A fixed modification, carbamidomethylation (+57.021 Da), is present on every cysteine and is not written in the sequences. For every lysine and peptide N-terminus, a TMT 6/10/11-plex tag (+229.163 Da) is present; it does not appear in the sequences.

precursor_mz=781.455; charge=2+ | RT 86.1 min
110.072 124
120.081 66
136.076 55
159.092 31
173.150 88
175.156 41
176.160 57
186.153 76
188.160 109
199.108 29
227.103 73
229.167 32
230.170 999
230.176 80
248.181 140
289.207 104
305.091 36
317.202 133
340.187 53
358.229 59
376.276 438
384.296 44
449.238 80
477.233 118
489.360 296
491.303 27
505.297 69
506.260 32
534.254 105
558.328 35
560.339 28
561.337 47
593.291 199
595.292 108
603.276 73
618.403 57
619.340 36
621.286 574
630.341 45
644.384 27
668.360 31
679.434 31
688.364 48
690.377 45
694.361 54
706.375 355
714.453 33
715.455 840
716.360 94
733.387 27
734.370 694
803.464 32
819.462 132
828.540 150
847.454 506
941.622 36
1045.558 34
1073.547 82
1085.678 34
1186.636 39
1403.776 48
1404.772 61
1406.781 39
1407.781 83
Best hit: SCGSLLPELK
Confidence: secure
Mods: only the fixed ones | Theoretical neutral mass: 1560.8951 Da | Intensity explained: 77% | Cleavages seen: 9 of 9 | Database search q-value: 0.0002 | Species: Homo sapiens
Marked peaks:
mz,ion
199.108,internal-PE-28
227.103,internal-PE
230.170,intact tag
289.207,a1
305.091,internal-CGS
317.202,b1
340.187,internal-LPE
376.276,y1
449.238,a2
477.233,b2
489.360,y2
506.260,a3
534.254,b3
593.291,a4
603.276,b4-18
618.403,y3
621.286,b4
706.375,a5
715.455,y4
716.360,b5-18
734.370,b5
819.462,a6
828.540,y5
847.454,b6
941.622,y6
1045.558,a8
1073.547,b8
1085.678,y8
1186.636,b9

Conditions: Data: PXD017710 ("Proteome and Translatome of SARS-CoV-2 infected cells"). Source species: Homo sapiens. Proteins were cut into peptides with trypsin. Fragmentation: HCD; instrument: Q Exactive HF.